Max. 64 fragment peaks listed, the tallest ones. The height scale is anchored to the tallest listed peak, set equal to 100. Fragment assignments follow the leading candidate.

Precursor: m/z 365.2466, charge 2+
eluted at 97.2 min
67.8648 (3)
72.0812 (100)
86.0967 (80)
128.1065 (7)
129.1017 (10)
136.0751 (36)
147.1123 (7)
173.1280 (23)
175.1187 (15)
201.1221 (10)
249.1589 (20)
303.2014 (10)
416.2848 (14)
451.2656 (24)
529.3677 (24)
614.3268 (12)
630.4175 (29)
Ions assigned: 72.0812 is immonium V, 86.0967 is immonium L/I, 129.1017 is y(1)-H2O, 147.1123 is y(1), 173.1280 is a(2), 201.1221 is b(2), 303.2014 is y(3), 416.2848 is y(4), 529.3677 is y(5), 630.4175 is y(6)
Suggested sequence: VTILGVK, probability 99%
Calculated mass: 728.4796 Da | Precursor mass error: -1.3 ppm | From protein: Translational regulator CsrA (csrA, Q88G93) | Precursor neutral mass: 728.479 Da | Residues the ladder does not order: G5-V6

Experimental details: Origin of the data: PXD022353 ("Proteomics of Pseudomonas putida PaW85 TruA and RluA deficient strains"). The biological material was derived from Pseudomonas putida KT2440. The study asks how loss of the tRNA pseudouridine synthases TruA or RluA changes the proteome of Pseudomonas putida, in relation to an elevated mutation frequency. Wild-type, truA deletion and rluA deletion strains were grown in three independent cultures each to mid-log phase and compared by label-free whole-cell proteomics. Conditions of this sample: strain: PaW85 (KT2440 isogenic); material: whole cells; genotype: rluA deletion; medium: M9 glucose + casamino acids; time: mid-log phase. Protease used: trypsin. These spectra were measured on LTQ Orbitrap XL.